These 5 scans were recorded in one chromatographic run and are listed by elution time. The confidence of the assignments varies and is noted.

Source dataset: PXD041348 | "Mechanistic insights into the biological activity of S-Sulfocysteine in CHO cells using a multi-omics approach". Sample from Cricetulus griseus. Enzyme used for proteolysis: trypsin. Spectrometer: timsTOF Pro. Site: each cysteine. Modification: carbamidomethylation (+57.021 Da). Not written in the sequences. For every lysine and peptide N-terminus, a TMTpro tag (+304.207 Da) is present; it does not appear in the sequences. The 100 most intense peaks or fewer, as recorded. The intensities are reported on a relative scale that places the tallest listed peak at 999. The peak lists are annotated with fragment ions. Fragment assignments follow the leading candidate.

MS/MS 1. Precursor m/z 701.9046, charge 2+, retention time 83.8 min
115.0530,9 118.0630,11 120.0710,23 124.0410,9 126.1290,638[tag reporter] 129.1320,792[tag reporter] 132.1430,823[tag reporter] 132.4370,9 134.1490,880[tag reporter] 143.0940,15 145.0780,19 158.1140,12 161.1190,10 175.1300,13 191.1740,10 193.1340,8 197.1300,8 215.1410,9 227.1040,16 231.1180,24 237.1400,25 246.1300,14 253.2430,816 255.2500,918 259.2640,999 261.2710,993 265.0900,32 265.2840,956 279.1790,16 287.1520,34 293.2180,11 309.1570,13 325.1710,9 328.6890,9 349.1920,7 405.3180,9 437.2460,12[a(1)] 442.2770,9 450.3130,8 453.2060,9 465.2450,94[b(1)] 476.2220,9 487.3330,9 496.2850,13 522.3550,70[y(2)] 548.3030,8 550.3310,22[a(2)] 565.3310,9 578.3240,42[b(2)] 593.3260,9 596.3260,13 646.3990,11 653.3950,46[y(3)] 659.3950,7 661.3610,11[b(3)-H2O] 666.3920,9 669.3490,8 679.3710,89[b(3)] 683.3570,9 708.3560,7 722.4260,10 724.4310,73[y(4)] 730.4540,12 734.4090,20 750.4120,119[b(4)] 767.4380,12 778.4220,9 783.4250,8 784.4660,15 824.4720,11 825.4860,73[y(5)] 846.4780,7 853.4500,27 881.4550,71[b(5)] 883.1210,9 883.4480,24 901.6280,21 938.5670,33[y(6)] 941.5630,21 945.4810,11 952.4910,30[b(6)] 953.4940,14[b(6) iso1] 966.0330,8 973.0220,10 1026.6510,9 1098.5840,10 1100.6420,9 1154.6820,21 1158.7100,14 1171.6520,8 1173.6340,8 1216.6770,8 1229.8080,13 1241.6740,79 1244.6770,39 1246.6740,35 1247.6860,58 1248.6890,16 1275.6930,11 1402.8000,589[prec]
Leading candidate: CITAMAK (90%)
Matched intensity: 44%
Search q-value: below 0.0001

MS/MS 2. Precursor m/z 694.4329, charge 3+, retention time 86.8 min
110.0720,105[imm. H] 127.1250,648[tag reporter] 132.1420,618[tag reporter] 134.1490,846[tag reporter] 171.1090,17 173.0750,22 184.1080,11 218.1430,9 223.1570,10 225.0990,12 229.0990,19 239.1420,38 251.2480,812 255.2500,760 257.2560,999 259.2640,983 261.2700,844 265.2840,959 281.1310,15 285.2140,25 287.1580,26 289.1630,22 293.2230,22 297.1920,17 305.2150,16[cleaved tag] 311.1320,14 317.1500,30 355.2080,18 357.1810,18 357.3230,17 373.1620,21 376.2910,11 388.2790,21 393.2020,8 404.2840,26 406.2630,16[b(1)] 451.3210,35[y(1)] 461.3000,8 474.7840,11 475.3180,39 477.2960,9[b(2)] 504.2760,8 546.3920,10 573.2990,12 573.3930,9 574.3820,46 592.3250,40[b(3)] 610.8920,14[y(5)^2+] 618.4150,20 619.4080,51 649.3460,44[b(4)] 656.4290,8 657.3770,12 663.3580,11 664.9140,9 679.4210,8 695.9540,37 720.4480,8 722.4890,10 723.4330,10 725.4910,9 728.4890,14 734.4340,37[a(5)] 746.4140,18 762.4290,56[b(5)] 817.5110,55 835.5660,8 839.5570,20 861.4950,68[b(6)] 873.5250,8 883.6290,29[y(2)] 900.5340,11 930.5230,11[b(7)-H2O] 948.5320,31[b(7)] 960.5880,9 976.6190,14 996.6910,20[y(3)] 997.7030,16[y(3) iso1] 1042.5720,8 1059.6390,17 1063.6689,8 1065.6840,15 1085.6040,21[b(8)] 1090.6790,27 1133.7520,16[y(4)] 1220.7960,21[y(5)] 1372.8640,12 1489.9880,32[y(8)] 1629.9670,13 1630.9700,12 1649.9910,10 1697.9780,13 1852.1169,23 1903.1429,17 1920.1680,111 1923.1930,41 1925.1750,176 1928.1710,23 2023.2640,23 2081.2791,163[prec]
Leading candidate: TADGIVSHLKK (90%)
Matched intensity: 30%
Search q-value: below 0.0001

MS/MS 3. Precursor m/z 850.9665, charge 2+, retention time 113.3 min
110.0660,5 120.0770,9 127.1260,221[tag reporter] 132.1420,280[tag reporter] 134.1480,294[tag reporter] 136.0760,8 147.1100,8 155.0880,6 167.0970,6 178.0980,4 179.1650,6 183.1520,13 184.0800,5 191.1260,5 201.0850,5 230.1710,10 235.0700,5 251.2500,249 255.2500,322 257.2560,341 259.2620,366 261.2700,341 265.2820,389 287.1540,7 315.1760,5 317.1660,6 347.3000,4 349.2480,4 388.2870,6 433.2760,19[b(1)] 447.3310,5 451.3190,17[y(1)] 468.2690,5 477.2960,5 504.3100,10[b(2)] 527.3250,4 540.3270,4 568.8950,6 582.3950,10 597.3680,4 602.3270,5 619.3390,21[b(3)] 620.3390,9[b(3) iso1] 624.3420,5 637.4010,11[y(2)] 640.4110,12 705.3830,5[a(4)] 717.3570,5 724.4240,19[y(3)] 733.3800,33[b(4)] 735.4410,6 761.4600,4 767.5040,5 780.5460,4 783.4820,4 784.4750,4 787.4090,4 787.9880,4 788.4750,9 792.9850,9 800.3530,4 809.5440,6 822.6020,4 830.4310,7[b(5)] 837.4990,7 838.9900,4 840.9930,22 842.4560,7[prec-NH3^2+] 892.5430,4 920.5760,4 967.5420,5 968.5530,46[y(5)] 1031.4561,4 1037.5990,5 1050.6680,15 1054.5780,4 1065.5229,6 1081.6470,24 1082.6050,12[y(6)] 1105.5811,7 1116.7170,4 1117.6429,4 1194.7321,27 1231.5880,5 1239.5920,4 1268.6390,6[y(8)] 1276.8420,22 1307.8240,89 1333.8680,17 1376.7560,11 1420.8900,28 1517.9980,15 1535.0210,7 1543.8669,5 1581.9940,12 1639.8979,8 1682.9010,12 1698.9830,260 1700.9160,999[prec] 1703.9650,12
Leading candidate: QADNPFSWK (90%)
Matched intensity: 41%
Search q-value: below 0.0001

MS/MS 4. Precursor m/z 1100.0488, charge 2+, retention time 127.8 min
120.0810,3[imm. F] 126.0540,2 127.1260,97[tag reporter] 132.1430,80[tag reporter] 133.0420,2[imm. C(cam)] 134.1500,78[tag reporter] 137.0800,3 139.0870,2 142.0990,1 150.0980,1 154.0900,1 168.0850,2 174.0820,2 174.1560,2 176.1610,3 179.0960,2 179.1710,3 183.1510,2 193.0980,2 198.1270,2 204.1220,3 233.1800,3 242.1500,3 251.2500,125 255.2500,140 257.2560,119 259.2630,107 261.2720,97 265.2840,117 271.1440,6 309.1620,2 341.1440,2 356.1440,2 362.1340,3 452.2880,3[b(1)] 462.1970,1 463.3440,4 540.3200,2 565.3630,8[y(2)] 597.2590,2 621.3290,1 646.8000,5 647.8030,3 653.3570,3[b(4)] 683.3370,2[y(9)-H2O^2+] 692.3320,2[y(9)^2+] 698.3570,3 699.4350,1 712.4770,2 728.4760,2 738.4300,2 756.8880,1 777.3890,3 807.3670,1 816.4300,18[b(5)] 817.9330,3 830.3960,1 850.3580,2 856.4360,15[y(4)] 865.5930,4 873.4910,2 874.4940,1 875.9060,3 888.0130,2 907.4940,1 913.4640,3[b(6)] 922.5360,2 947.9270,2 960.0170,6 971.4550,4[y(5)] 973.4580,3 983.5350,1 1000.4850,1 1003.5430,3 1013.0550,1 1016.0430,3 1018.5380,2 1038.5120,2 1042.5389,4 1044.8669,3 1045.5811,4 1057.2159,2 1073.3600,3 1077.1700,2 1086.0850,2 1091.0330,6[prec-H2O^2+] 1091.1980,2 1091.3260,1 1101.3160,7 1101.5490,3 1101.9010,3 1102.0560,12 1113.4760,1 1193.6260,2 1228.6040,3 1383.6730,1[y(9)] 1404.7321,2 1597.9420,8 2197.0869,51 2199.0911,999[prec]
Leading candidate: FSGGYPALMDCMNK (60%)

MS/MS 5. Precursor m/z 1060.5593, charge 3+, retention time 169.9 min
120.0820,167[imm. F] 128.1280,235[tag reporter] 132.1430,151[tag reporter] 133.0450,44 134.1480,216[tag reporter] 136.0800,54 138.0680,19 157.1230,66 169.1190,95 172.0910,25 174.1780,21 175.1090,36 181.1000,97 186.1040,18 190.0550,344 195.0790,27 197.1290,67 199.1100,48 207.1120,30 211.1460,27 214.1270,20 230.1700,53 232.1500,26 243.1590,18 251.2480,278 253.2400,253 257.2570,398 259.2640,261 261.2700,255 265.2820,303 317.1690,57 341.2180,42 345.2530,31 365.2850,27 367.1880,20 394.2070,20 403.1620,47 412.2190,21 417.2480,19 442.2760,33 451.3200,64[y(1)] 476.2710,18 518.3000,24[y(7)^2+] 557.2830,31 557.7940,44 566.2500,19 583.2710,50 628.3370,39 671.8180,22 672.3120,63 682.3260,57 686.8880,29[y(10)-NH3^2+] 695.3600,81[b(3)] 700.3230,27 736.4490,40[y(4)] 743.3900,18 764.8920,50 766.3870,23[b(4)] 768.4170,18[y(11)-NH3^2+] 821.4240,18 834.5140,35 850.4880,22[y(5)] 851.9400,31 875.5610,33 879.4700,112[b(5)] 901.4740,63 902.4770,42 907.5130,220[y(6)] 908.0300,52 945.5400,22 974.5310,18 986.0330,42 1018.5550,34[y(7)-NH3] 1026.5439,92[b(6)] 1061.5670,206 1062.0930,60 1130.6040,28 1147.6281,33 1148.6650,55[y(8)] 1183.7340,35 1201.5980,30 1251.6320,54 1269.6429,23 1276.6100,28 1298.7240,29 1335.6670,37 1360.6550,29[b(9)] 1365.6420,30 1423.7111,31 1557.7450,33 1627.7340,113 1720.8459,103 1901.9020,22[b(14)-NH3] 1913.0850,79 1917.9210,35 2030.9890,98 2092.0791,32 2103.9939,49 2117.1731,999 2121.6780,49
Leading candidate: CMVALFSSCPVAYQILQGNGDLK (90%)
Matched intensity: 21%
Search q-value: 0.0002